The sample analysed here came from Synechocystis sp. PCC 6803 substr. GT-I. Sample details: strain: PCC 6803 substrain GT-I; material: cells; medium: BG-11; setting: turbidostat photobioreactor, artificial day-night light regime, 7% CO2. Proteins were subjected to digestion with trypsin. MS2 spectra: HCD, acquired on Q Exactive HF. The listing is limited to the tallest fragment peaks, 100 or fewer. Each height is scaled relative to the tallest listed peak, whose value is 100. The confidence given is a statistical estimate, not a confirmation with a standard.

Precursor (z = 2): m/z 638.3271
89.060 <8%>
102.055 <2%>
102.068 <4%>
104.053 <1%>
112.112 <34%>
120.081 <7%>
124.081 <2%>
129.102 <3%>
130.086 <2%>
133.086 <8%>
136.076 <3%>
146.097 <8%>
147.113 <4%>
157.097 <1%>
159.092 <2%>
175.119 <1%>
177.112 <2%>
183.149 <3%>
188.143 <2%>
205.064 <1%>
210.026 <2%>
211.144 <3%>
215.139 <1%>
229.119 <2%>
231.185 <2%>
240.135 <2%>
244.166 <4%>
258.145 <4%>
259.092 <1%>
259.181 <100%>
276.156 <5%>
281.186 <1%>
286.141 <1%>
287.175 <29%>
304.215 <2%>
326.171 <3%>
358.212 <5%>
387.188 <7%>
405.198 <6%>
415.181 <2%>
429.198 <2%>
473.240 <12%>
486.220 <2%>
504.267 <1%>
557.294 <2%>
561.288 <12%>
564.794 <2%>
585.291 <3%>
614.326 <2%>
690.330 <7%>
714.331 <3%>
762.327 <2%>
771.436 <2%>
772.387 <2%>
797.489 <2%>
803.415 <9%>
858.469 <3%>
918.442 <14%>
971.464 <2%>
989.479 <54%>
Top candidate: [Delta:H(2)C(2)]-FLADLEGVEEK [toss-up]
Measured neutral mass: 1274.640 Da
Ions assigned:
- y1, 147.11
- y2, 276.16
- y3, 405.20
- y4, 504.27
- y5, 561.29
- y6, 690.33
- y7, 803.42
- y8, 918.44
- y9, 989.48
- b2, 287.18
- b3, 358.21
- b4, 473.24
- b7, 772.39
- y1-H2O, 129.10
- y1-NH3, 130.09
- y2-H2O, 258.15
- y3-H2O, 387.19
- y9-H2O, 971.46
- a1, 146.10
- a2, 259.18
- int(GV), 157.10
- int(DL), 229.12
- int(EE), 259.09
- int(EGV), 286.14
- int(DLEG), 415.18
- int(ADLE), 429.20
- imm E, 102.06
- imm F, 120.08